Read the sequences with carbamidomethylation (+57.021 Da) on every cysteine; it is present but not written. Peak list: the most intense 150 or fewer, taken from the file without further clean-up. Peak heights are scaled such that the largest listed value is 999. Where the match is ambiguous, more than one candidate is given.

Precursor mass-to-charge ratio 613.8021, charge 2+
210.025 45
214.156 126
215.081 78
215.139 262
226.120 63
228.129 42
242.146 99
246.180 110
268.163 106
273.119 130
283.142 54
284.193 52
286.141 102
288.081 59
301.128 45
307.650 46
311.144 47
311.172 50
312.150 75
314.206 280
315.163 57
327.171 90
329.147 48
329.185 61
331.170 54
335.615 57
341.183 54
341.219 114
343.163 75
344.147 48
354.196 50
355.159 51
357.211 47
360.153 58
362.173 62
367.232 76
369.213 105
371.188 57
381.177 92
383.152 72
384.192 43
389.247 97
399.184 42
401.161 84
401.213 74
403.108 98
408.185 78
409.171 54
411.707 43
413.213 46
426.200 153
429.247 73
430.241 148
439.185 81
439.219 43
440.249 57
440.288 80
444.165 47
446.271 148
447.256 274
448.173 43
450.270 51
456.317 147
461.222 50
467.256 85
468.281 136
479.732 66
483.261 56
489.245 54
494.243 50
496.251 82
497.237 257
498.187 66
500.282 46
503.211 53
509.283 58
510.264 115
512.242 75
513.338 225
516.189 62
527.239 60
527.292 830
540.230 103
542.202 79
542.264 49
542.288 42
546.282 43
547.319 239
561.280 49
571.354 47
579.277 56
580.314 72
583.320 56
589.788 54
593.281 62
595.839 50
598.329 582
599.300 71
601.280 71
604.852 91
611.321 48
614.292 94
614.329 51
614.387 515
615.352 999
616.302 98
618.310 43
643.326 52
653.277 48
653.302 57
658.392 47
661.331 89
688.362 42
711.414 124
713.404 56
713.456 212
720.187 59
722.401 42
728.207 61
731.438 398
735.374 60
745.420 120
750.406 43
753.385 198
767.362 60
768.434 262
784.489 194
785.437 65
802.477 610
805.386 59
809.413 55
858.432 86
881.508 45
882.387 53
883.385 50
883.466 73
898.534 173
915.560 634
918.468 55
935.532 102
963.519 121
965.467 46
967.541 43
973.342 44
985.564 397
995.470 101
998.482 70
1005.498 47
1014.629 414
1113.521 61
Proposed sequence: LDDDGLAPPGTR
Estimated confidence: confident
Not ruled out: n/a
PTMs: none; Chemical formula: C51H83N15O20; Calculated mass: 1225.5939 Da; Mass error: -3.4 ppm; Intensity explained: 15%; Measured neutral mass: 1225.590 Da
Fragment matches:
| m/z | ion |
|---|---|
| 344.147 | b3+ |
| 413.213 | y4-NH3+ |
| 430.241 | y4+ |
| 498.187 | b5-H2O+ |
| 509.283 | y5-H2O+ |
| 510.264 | y5-NH3+ |
| 516.189 | b5+ |
| 527.292 | y5+ |
| 580.314 | y6-H2O+ |
| 598.329 | y6+ |
| 711.414 | y7+ |
| 768.434 | y8+ |
| 883.466 | y9+ |
| 998.482 | y10+ |
| 1113.521 | y11+ |

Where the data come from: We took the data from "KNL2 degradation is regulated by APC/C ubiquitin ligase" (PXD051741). Sample origin: Arabidopsis thaliana. Sample conditions: extract: IgG bead affinity purification, in-gel tryptic digest. Proteins were digested with trypsin. Instrument: maXis.